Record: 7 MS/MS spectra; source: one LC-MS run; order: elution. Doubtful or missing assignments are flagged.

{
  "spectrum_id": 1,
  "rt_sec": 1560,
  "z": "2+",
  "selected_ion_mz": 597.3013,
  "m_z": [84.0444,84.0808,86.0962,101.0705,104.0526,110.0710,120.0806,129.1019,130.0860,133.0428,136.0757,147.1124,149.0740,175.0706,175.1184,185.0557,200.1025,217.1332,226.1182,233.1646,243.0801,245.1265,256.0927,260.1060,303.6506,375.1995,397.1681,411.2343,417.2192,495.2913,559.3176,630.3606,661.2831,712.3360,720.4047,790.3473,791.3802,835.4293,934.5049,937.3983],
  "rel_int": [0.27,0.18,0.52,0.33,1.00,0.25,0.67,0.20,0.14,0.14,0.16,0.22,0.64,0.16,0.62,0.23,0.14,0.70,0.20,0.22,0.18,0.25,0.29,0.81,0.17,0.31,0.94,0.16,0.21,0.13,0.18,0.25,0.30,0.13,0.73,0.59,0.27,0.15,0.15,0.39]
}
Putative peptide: MQVDPQK(+57.02)YK, moderate
Fragment annotation: 84.0444 Q-NH3 immonium, 84.0808 K-NH3 immonium, 101.0705 Q immonium, 104.0526 M immonium, 129.1019 y1-H2O, 130.0860 y1-NH3, 136.0757 Y immonium, 147.1124 y1, 243.0801 b2-NH3, 260.1060 b2, 411.2343 int(PQK(+57.02)), 495.2913 y3, 720.4047 y5, 835.4293 y6, 934.5049 y7

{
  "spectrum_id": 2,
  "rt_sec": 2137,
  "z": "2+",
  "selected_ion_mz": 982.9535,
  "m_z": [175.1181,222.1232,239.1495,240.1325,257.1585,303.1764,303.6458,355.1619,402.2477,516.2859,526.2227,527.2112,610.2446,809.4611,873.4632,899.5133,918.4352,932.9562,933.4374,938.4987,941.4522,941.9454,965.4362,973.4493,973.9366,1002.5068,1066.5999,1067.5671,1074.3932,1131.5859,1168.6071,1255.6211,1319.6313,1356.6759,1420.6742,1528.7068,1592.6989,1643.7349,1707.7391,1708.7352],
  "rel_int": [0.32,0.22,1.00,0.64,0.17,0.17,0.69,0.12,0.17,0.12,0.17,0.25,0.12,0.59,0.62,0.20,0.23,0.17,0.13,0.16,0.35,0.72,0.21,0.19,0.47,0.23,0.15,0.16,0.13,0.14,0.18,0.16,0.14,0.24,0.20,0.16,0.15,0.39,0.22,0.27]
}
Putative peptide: QKN(+0.98)GDTSTEEPM(+15.99)LNVQR at M+1, strong
Modifications: deamidation on N3 and oxidation on M12 | Chemical formula: C78H130N24O33S | Calculated mass: 1962.8953 Da | Residues whose order the peaks leave open: G4-D5, S7-E9, P11-L13
Fragment annotation: 175.1181 y1, 239.1495 b2-H2O, 240.1325 b2-NH3, 257.1585 b2, 303.1764 y2, 355.1619 b3-NH3, 402.2477 y3, 516.2859 y4, 526.2227 b5-H2O, 527.2112 b5-NH3, 809.4611 y7-CH4SO, 873.4632 y7, 918.4352 y16++, 938.4987 y8-CH4SO, 973.4493 prec-H2O++, 973.9366 prec-NH3++, 1002.5068 y8, 1255.6211 y11-CH4SO, 1319.6313 y11, 1356.6759 y12-CH4SO, 1420.6742 y12, 1592.6989 y14, 1643.7349 b15-H2O, 1707.7391 y15, 1708.7352 y15 isotope

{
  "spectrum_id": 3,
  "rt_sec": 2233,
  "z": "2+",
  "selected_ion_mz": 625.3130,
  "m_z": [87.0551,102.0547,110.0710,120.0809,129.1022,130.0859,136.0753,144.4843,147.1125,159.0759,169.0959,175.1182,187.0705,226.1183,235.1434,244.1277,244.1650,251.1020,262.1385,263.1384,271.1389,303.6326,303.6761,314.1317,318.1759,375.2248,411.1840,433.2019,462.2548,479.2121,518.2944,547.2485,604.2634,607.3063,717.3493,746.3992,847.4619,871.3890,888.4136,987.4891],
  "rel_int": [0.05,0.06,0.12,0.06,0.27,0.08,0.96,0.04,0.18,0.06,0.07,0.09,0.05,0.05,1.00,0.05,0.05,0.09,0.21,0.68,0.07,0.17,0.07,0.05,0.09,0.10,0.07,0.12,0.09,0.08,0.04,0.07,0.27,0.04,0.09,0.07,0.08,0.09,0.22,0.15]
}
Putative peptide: VYVGNLGNN(+0.98)GNK, strong; else VYVGNLGNNGN(+0.98)K, very weak
Localization is not certain.
Modifications: deamidation on N9 | Chemical formula: C53H84N16O19 | Calculated mass: 1248.6099 Da | Error: +1.3 ppm | Residues whose order the peaks leave open: V1-Y2, G4-N5, G10-N11
Fragment annotation under the best match: 87.0551 N immonium, 129.1022 y1-H2O, 130.0859 y1-NH3, 136.0753 Y immonium, 147.1125 y1, 235.1434 a2, 244.1277 y2-NH3, 263.1384 b2, 271.1389 int(VGN), 318.1759 y3, 433.2019 y4, 547.2485 y5, 604.2634 y6, 717.3493 y7, 871.3890 y9-NH3, 888.4136 y9, 987.4891 y10

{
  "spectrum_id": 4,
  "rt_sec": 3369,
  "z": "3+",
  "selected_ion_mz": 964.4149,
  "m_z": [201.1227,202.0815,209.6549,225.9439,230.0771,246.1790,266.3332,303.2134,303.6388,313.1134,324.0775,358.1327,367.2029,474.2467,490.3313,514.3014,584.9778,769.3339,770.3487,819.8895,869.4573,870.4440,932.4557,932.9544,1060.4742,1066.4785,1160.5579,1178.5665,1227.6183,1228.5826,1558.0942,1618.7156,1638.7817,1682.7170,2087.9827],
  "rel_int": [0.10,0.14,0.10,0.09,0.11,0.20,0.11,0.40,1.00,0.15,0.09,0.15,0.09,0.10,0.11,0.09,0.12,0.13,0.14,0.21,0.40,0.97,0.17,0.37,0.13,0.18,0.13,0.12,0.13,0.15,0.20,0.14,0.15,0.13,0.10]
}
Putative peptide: NDQDTWDYTNPNLSGQGDPGSNPN(+0.98)KR, very weak; else NDQDTWDYTNPN(+0.98)LSGQGDPGSNPNKR, very weak; else NDQDTWDYTNPNLSGQGDPGSN(+0.98)PNKR, very weak; else NDQDTWDYTNPNLSGQ(+0.98)GDPGSNPNKR, very weak
Localization is not certain.
Fragment annotation under the best match: 202.0815 a2, 230.0771 b2, 303.2134 y2, 358.1327 b3, 819.8895 y16++, 870.4440 y8, 1066.4785 y20++, 1638.7817 y16

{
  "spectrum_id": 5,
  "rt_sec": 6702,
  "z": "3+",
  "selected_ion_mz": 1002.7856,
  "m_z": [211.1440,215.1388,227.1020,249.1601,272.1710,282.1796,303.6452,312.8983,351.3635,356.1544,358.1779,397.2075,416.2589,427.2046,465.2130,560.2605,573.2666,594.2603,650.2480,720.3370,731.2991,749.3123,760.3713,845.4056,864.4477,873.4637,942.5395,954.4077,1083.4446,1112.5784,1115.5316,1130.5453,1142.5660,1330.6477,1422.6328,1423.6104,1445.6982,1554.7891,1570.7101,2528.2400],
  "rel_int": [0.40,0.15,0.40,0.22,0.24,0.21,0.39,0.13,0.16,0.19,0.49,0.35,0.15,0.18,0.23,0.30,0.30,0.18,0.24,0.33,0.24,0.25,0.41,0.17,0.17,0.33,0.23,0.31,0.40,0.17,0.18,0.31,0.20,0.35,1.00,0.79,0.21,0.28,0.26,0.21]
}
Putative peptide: SGSSMEAVLPIM(+15.99)SQFPEIETC(+57.02)VEC(+57.02)SAK at M+3, strong
Modifications: oxidation on M12, carbamidomethylation on C21 and carbamidomethylation on C24 | Chemical formula: C125H203N31O46S4 | Calculated mass: 3002.3381 Da | Residues whose order the peaks leave open: S1-A7, L9-F15, P16-I18, T20-V22, C24-K27
Fragment annotation: 465.2130 y4, 594.2603 y5, 650.2480 b7, 720.3370 int(PIM(+15.99)SQF), 731.2991 b8-H2O, 749.3123 b8, 954.4077 y8, 1083.4446 y9, 1422.6328 y12

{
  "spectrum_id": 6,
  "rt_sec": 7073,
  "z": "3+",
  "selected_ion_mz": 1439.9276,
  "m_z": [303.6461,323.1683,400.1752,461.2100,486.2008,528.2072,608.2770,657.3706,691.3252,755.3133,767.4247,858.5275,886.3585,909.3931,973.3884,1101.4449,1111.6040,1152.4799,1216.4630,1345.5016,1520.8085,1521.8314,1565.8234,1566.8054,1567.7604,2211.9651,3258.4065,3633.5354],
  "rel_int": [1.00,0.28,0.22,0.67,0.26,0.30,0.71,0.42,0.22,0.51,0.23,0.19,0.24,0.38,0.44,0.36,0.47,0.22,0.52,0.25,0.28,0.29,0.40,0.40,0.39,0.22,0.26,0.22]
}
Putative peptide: EGVMEFLLAN(+0.98)HPLDC(+57.02)PIC(+57.02)DQGGEC(+57.02)DLQDQSMM(+15.99)FGNDR at M+2, very weak; else EGVMEFLLANHPLDC(+57.02)PIC(+57.02)DQGGEC(+57.02)DLQ(+0.98)DQSMM(+15.99)FGNDR at M+2, very weak
Fragment annotation under the best match: 461.2100 y4, 486.2008 int(PLDC(+57.02)), 528.2072 b5-H2O, 608.2770 y5, 755.3133 y6, 886.3585 y7, 909.3931 y8-CH4SO, 973.3884 y8, 1101.4449 y9, 1152.4799 y10-CH4SO, 1216.4630 y10, 1567.7604 b14

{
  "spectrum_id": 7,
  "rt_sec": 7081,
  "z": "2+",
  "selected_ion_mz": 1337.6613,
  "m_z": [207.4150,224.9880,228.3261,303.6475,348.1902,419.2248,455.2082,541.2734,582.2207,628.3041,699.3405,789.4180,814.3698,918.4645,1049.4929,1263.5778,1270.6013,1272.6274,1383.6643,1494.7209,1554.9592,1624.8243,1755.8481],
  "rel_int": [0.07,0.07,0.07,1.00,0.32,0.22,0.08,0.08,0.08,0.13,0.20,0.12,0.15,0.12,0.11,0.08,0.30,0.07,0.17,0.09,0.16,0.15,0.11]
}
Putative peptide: ALYALQEEMLQLSQQLDASEQHK at M+1, very strong
Modifications: none | Chemical formula: C115H185N31O40S | Calculated mass: 2672.3116 Da | Residues whose order the peaks leave open: A1-Y3, L5-E7, L10-Q11, S13-L16, E20-K23
Fragment annotation: 348.1902 b3, 419.2248 b4, 541.2734 y4, 628.3041 y5, 699.3405 y6, 789.4180 b7, 814.3698 y7, 918.4645 b8, 1049.4929 b9, 1270.6013 y11, 1272.6274 b11-H2O, 1383.6643 y12, 1494.7209 y13-NH3, 1624.8243 y14, 1755.8481 y15

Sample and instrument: The study covers Caenorhabditis elegans and Homo sapiens. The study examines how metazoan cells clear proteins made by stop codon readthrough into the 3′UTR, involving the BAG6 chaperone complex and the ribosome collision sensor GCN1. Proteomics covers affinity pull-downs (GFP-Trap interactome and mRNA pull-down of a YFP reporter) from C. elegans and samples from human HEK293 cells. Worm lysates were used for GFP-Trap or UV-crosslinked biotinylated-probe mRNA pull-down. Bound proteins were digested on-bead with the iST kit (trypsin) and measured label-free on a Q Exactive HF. Protein digestion was performed with trypsin. Fragment spectra were generated by HCD and measured on Q Exactive HF.